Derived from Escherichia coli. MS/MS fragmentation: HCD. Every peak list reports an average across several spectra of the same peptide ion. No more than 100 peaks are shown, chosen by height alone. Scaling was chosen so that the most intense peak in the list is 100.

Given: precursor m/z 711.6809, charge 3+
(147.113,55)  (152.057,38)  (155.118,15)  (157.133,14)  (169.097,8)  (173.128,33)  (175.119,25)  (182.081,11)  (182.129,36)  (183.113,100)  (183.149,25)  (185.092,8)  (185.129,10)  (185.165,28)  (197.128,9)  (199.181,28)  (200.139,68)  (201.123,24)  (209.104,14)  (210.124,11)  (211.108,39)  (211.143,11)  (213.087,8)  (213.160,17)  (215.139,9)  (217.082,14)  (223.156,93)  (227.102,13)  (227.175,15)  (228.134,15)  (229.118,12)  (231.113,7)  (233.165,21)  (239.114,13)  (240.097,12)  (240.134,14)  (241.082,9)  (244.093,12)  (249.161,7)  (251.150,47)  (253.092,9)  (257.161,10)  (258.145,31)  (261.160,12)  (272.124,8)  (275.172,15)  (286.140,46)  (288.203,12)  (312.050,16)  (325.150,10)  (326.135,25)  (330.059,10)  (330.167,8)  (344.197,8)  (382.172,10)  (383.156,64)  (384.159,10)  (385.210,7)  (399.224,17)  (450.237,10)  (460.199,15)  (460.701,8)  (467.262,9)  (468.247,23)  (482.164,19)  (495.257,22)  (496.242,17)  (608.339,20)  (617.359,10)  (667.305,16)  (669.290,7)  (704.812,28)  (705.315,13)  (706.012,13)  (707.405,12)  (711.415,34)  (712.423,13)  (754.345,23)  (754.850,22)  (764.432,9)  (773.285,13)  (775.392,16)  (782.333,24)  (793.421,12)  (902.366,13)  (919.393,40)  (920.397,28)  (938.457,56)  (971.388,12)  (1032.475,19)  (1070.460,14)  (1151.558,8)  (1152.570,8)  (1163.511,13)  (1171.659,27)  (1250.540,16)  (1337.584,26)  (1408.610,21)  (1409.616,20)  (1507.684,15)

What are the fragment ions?
ion	m/z
y(1) +K	147.113
y(2) +Q	275.172
y(5) +NDY	667.305
y(6) +D	782.333
y(7) +H	919.393
y(7)^2	460.199
y(8) +L	1032.475
y(9) +M	1163.511
y(10) +S	1250.540
y(11) +S	1337.584
y(11)^2	669.290
y(12) +A	1408.610
y(12)^2	704.812
y(13) +V	1507.684
y(13)^2	754.345
b(2) +QV	228.134
y(2)-18	257.161
y(2)-17	258.145
y(7)-17	902.366
b(2)-18	210.124
b(2)-17	211.108
b(3)-18	325.150
b(3)-17	326.135
b(4)-18	382.172
b(4)-17	383.156
b(5)-18	495.257
b(5)-17	496.242
b(6)-18	608.339
b(7)-18	707.405
a(2)	200.139
precursor-17^3	706.012
internal VDG	272.124
internal DGL	286.140
internal VDGL	385.210
internal DGLI	399.224
internal HDND	482.164
b(4)-17 isotope	384.159
y(7)^2 isotope	460.701
y(12)^2 isotope	705.315
y(13)^2 isotope	754.850
y(7) isotope	920.397
y(12) isotope	1409.616

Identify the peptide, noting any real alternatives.
QVDGLIVASSMLHDNDYQK (0.99)

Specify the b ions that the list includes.
b2.

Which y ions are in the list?
y1, y2, y5, y6, y7, y8, y9, y10, y11, y12 and y13.